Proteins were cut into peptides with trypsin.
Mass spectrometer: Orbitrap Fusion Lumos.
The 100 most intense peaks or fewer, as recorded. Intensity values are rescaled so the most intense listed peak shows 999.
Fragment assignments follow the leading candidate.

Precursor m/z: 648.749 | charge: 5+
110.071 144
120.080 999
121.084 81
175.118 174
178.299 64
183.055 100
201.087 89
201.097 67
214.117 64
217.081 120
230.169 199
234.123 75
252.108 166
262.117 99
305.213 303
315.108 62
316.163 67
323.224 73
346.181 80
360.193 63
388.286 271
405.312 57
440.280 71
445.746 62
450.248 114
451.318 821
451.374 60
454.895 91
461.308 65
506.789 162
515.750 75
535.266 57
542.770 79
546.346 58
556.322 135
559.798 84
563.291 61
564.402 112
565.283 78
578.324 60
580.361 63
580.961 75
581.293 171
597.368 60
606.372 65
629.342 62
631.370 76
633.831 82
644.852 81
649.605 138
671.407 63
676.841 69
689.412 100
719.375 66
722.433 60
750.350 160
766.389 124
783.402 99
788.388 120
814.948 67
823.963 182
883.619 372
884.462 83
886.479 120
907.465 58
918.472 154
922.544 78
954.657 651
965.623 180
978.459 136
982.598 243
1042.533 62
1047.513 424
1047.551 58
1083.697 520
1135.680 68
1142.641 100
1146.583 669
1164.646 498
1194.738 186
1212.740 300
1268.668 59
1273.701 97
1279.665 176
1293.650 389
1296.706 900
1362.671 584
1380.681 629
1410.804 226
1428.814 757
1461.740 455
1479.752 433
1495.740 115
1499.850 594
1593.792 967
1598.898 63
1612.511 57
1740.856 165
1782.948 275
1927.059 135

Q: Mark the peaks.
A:
451.32	y1 +K(tmtpro)
883.62	y2 +K(tmtpro)
954.66	y3 +A
1083.70	y4 +E
1212.74	y5 +E
1428.81	y7 +ES
1499.85	y8 +A
823.96	y9²⁺ +F
719.38	b3 +(tmtpro)-NHY
360.19	b3²⁺
918.47	b5 +QA
1047.51	b6 +E
1146.58	b7 +V
1293.65	b8 +F
1380.68	b9 +S
1479.75	b10 +V
1593.79	b11 +N
1740.86	b12 +F
1194.74	y5-H2O
1410.80	y7-H2O
515.75	b6-NH3²⁺
565.28	b7-NH3²⁺
1362.67	b9-H2O
1461.74	b10-H2O
788.39	b11-H2O²⁺
201.09	int. AE
214.12	int. VN
217.08	int. ES
234.12	int. NF-CO
262.12	int. NF
110.07	immonium H
120.08	immonium F
305.21	tag ion
121.08	immonium F iso1

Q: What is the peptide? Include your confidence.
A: (tmtpro)-NHYQAEVFSVNFAESEEAK(tmtpro)K(tmtpro) (99%)

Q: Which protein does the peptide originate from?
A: Alpha-1-antitrypsin 1-1 (Serpina1a, P07758), residues 154 to 173 (other genes whose proteins hold it: 4).